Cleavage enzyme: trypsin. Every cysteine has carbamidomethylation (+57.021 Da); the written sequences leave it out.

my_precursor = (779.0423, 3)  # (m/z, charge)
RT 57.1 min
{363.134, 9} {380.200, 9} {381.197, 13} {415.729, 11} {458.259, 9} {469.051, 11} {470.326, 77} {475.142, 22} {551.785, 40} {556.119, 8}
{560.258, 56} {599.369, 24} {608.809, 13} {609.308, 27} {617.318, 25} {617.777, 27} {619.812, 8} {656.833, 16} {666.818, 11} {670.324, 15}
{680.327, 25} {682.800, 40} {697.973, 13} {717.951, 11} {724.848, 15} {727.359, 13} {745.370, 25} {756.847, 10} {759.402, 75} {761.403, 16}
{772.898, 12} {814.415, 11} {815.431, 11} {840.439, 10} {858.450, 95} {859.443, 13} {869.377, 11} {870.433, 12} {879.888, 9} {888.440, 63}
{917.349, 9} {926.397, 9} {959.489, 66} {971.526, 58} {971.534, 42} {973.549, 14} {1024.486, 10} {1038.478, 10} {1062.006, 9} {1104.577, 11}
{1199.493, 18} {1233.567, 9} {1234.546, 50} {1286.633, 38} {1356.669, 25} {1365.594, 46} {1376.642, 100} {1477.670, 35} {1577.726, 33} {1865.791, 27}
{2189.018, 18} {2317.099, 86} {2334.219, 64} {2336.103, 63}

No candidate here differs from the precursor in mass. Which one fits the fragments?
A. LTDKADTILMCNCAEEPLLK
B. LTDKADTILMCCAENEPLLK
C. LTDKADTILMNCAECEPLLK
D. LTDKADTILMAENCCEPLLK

Candidate C: LTDKADTILMNCAECEPLLK. Matching b and y ions: 15 for A, 13 for B, 20 for C and 15 for D.

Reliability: 0.99
What each peak is:
y_6++	380.20
b_4	458.26
y_4	470.33
b_10++	551.79
y_9++	560.26
y_5	599.37
b_11++	608.81
y_11++	682.80
b_7-H2O	727.36
b_7	745.37
y_6	759.40
b_8-H2O	840.44
b_8	858.45
y_7-H2O	870.43
y_7	888.44
y_8	959.49
b_9	971.53
b_18++	1038.48
y_10	1233.57
b_12	1376.64
y_12	1477.67
b_16	1865.79
b_19	2189.02